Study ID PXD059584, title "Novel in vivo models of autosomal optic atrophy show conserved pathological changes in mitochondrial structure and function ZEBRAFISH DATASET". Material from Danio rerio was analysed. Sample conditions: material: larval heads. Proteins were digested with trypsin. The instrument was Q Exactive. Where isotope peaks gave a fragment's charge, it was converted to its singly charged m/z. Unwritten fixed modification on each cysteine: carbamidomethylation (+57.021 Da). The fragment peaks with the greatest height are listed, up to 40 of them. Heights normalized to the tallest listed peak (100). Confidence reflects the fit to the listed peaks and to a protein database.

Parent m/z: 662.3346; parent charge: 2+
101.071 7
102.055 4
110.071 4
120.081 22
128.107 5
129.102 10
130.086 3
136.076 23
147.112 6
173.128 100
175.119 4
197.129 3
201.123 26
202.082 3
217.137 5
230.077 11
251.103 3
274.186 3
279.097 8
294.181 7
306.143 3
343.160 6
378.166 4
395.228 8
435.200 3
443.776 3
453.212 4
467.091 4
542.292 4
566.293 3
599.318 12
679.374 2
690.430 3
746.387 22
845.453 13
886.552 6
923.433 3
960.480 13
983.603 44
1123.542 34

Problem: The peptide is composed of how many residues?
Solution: 11 residues long.

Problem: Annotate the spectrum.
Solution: 147.112 = y1 +K | 294.181 = y2 +F | 395.228 = y3 +T | 542.292 = y4 +F | 599.318 = y5 +G | 746.387 = y6 +F | 845.453 = y7 +V | 960.480 = y8 +D | 1123.542 = y9 +Y | 201.123 = b2 +TV | 129.102 = y1-H2O | 130.086 = y1-NH3 | 173.128 = a2 | 251.103 = int YD-CO | 279.097 = int YD | 306.143 = int GFT | 378.166 = int VYD | 453.212 = int FGFT | 120.081 = Imm-F | 136.076 = Imm-Y

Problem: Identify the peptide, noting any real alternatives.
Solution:
1) TVYDVFGFTFK: very high

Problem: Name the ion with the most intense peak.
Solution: The peak at m/z 173.128 is a2: the first 2 residues (TV), charge 1+, minus CO.

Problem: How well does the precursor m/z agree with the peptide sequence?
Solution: The error is 0.0 ppm, given a calculated m/z of 662.3346.